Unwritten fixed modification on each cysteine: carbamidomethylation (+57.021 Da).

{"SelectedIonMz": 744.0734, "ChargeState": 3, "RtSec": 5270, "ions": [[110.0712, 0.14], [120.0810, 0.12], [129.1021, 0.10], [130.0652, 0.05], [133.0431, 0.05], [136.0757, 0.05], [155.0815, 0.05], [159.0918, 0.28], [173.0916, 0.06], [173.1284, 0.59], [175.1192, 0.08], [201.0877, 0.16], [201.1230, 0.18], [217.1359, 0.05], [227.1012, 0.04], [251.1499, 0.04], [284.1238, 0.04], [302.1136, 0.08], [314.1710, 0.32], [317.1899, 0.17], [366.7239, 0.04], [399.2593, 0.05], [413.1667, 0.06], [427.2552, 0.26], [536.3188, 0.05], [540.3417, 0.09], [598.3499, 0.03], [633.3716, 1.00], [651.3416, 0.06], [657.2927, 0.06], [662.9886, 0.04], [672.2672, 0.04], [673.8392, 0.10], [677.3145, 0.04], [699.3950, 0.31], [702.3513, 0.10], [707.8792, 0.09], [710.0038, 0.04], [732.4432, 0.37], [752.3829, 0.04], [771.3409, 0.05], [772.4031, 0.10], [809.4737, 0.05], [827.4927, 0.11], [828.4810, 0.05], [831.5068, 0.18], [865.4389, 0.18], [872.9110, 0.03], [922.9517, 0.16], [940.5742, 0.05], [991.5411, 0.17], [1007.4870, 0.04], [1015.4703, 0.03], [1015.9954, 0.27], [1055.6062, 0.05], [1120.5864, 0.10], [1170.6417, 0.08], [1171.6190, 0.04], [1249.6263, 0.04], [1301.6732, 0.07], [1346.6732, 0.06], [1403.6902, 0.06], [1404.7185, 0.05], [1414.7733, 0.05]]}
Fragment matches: y1 +R = 175.1192 | y4 +FLT = 536.3188 | y5 +P = 633.3716 | y5(2+) = 317.1899 | y6 +V = 732.4432 | y6(2+) = 366.7239 | y7 +V = 831.5068 | y8 +C = 991.5411 | y9 +E = 1120.5864 | y10 +E = 1249.6263 | y11 +P = 1346.6732 | y11(2+) = 673.8392 | y12 +G = 1403.6902 | y12(2+) = 702.3513 | b2 +AE = 201.0877 | b3 +L = 314.1710 | b4 +L = 427.2552 | b5 +I = 540.3417 | b8 +STV = 827.4927 | b8-18 = 809.4737 | a2 = 173.0916 | a4 = 399.2593 | int. GP = 155.0815 | int. IS-28 = 173.1284 | int. IS = 201.1230 | int. PE = 227.1012 | int. GPE = 284.1238 | int. GPEE = 413.1667 | imm F = 120.0810 | imm C(cam) = 133.0431
Candidate: AELLISTVGPEECVVPFLTR (0.90)
Chemical formula: C100H164N24O31S
Calculated monoisotopic mass: 2229.1715 Da
Matched intensity: 62%
Bond coverage: 14 of 19
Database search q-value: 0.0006
From protein: Methionine--tRNA ligase, cytoplasmic (Mars1, Q68FL6)
Position in protein: 26-45
Protein's organism: Mus musculus
Precursor neutral mass: 2229.198 Da
Order not fixed by the main ion series: A1-E2, S6-V8, F17-T19

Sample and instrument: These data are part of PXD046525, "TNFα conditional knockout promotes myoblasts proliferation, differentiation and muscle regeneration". Species: Mus musculus. Sample conditions: material: primary myoblasts; genotype: floxed control (Tnf flox); time: 2 days differentiation; extract: cytoplasmic protein fraction. Protease used: trypsin. Fragmentation was carried out by HCD, with Orbitrap Exploris 480 as the instrument.